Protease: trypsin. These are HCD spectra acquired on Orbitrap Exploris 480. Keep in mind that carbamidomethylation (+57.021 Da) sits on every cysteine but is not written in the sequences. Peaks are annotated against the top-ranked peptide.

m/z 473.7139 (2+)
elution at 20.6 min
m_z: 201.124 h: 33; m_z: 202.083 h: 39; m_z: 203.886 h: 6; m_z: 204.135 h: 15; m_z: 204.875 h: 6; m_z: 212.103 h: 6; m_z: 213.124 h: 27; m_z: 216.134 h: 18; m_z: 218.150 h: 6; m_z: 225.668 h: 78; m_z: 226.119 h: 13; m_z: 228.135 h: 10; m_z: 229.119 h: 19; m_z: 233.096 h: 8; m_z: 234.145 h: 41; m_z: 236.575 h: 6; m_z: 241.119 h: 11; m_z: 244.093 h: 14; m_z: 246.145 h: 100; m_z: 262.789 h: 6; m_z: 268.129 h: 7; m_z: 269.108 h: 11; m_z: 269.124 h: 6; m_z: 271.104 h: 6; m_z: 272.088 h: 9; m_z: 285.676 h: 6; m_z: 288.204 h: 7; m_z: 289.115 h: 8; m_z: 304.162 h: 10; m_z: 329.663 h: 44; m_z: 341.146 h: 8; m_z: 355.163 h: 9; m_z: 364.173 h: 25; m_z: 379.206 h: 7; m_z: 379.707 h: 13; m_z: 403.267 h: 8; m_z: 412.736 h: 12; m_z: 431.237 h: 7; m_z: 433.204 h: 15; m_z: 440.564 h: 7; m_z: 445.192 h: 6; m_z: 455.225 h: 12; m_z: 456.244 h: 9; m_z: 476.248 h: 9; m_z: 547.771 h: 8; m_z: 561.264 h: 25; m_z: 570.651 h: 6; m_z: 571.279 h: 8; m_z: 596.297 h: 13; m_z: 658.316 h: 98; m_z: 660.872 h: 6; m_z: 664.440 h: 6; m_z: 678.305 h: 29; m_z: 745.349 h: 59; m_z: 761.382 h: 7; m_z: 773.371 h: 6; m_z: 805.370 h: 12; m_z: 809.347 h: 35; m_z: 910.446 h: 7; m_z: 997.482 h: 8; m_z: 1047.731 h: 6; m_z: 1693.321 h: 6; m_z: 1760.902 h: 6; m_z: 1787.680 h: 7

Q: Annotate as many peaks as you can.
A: 202.083 -> b2, 271.104 -> b3-H2O, 272.088 -> b3-NH3, 289.115 -> b3, 304.162 -> y2, 329.663 -> y5²⁺, 355.163 -> internal PQE, 364.173 -> y6-H2O²⁺, 433.204 -> y3, 561.264 -> y4, 658.316 -> y5, 745.349 -> y6

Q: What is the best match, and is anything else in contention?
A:
* SNSPQEER, probability 0.99

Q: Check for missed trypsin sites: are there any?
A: Count: 0.

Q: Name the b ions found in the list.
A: b2 and b3.